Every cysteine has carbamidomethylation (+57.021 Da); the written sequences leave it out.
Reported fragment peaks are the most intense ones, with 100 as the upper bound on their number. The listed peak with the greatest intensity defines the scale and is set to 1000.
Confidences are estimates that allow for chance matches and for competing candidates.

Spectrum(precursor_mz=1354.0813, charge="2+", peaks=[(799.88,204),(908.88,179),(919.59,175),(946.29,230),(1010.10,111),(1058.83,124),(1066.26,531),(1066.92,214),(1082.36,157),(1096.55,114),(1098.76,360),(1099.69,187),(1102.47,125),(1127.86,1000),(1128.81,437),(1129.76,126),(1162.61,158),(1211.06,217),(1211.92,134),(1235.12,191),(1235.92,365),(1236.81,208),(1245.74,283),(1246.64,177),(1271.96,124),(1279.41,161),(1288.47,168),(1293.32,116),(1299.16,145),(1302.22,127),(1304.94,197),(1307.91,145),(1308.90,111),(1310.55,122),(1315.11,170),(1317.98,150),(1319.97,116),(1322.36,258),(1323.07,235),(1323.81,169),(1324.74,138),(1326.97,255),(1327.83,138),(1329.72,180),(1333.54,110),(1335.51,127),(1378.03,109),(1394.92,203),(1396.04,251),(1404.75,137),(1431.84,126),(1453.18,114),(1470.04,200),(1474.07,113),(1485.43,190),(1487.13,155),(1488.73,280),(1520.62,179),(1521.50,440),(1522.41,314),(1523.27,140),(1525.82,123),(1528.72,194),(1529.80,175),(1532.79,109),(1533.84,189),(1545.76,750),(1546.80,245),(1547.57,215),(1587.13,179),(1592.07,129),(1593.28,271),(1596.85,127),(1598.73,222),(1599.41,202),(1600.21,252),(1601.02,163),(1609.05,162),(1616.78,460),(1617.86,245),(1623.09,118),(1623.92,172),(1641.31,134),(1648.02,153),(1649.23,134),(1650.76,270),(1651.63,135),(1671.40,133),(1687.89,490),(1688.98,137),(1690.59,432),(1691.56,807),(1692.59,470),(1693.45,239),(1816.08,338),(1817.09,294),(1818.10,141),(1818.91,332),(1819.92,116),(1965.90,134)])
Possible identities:
- YESFQSFMAAGGADYYNTSGLKWN (0.90)
Molecular formula: C123H167N29O39S
Theoretical neutral mass: 2706.1697 Da
Precursor mass error: -8.0 ppm
Explained intensity: 21%
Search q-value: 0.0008
Neutral mass: 2706.148 Da
Order not fixed by the main ion series: Y1-S6, A13-D14, N17-N24
Ions assigned:
  1545.76 y14
  1687.89 y16
  1616.78 y15
  1818.91 y17
  1245.74 y10
  1488.73 y13
  1617.86 y15 isotope
  1546.80 y14 isotope
  1528.72 y14-NH3
  1329.72 b13-H2O
  1246.64 y10 isotope
  1529.80 y14-NH3 isotope
  919.59 y8
  1162.61 b10
  1688.98 y16 isotope
  1965.90 y18
  1431.84 y12
  1819.92 y17 isotope

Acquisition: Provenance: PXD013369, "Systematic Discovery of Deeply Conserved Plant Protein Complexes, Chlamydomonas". This sample is of Chlamydomonas reinhardtii origin. Experimental condition: run type: fraction series; strain: UTEX 2337 (cell wall-less); material: whole cells; extract: nuclear extract (CelLytic PN kit); method: size exclusion fractionation (BioSep-SEC-s4000), Orbitrap Fusion; fraction: 34. Cleavage enzyme: trypsin. Fragment m/z values are accurate only to about 0.5.